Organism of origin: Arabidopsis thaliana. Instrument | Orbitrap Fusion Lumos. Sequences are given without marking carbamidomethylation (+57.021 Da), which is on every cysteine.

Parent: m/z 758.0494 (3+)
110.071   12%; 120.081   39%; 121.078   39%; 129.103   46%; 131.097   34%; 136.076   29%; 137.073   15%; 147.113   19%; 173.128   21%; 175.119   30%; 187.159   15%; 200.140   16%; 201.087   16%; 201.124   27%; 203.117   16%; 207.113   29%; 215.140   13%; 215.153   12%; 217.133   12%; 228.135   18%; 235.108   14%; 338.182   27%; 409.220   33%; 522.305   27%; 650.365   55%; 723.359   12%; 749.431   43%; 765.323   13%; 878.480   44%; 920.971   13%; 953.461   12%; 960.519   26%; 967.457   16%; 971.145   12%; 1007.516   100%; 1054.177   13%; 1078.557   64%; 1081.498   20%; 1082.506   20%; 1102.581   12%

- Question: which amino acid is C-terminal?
  Arginine (R).

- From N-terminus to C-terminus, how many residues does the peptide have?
  The peptide has 20 residues.

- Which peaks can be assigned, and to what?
  175.119,y1
338.182,y2
409.220,y3
522.305,y4
650.365,y5
749.431,y6
878.480,y7
1007.516,y8
1078.557,y9
235.108,b2
967.457,b9
1081.498,b10
765.323,b7-H2O
207.113,a2
173.128,LS-CO internal
200.140,NL-CO internal
201.087,AE internal
201.124,LS internal
228.135,NL internal
120.081,F immonium
136.076,Y immonium
1082.506,b10 13C

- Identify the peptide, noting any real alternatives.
  SFSNM(+15.99)LSLANLAEEVQIAYR
Probability correct: 0.99

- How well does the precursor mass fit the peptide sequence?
  Expected m/z 758.0475; deviation +2.6 ppm.

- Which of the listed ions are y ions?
  y1, y2, y3, y4, y5, y6, y7, y8 and y9.